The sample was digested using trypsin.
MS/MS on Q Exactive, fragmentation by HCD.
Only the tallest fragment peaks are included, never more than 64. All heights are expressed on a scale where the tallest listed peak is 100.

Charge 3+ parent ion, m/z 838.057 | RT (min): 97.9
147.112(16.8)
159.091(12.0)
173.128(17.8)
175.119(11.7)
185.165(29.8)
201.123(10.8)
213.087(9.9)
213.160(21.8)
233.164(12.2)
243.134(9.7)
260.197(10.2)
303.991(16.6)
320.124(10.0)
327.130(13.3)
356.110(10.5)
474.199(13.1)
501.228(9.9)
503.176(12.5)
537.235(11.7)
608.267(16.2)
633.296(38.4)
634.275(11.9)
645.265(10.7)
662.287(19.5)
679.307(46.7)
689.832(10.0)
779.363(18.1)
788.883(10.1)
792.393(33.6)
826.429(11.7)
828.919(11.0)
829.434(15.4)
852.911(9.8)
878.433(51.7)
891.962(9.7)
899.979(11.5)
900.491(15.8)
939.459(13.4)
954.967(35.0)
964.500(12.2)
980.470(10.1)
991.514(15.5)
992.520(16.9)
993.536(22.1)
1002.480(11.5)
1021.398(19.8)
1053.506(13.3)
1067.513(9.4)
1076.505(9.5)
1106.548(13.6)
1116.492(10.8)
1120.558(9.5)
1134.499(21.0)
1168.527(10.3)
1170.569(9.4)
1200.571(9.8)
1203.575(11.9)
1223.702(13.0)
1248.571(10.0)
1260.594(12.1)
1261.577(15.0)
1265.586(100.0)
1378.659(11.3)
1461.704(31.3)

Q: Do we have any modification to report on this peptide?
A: Yes. To report: carbamidomethylation on C19.

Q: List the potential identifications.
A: EDEFLSDGQLLPDNFIAAC[+57.0215]TEK - high

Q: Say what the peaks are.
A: 147.11 -> y(1) | 537.24 -> y(4) | 608.27 -> y(5) | 679.31 -> y(6) | 792.39 -> y(7) | 939.46 -> y(8) | 1053.51 -> y(9) | 1168.53 -> y(10) | 1265.59 -> y(11) | 633.30 -> y(11)(2+) | 1378.66 -> y(12) | 689.83 -> y(12)(2+) | 634.28 -> b(5) | 1021.40 -> b(9) | 1134.50 -> b(10) | 662.29 -> y(6)-NH3 | 1248.57 -> y(11)-NH3 | 356.11 -> b(3)-H2O | 503.18 -> b(4)-H2O | 1116.49 -> b(10)-H2O | 173.13 -> internal-LS-CO | 201.12 -> internal-LS | 213.09 -> internal-PD | 327.13 -> internal-PDN | 474.20 -> internal-PDNF

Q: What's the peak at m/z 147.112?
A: For m/z 147.112, the assignment is y(1): the last residue (K), charge 1+.

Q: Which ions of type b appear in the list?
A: b5, b9 and b10.